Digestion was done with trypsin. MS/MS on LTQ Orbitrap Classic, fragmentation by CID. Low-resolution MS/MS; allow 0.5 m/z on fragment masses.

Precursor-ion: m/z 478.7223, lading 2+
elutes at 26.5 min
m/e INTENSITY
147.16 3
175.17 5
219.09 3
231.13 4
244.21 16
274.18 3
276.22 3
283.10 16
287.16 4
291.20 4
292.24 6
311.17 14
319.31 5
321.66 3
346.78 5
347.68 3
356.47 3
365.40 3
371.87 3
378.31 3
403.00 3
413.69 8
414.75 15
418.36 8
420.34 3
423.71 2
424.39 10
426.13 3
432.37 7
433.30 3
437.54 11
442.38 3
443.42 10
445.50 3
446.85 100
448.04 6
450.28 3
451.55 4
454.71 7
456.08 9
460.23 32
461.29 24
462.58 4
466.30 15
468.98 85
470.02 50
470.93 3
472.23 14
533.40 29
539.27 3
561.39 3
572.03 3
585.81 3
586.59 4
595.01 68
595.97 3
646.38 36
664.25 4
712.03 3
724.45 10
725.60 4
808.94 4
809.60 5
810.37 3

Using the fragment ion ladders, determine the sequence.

Charge 2+ and m/z 478.7223 put the neutral mass of the precursor at 955.430 Da.

y series, reading in from the C-terminus, initial value water plus a proton (19.018):
y1 147.16: +128.14 = K/Q
y2 276.22: +129.06 = E
y4 418.36: +142.14 = a gap consistent with A + A
y5 533.40: +115.04 = D
y6 646.38: +112.98 = L/I
y7 809.60: +163.22 = Y
Last y ion to whole peptide (MH+): 146.84 = a gap consistent with F, or M(+15.99)

From a start of one proton (1.007), the b ions read from the N-terminal end:
b2 311.17: +310.16 = perhaps F + Y, or M(+15.99) + Y (order unknown)
b3 424.39: +113.22 = L/I
b4 539.27: +114.88 = D

From these steps alone: [gap 146.84]YLD[gap 142.14]E(K/Q). Mass does not tell L from I, so L stands for either.

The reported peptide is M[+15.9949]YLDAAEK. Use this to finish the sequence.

146.84 Da is M[+15.9949], whose residues add up to 147.035.
142.14 Da is AA, whose residues add up to 142.074.
Total: 955.432 Da calculated, 955.430 Da from the precursor.

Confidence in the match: 99%
What each peak is: 147.16: y1, 276.22: y2, 283.10: a2, 311.17: b2, 418.36: y4, 424.39: b3, 533.40: y5, 539.27: b4, 646.38: y6, 809.60: y7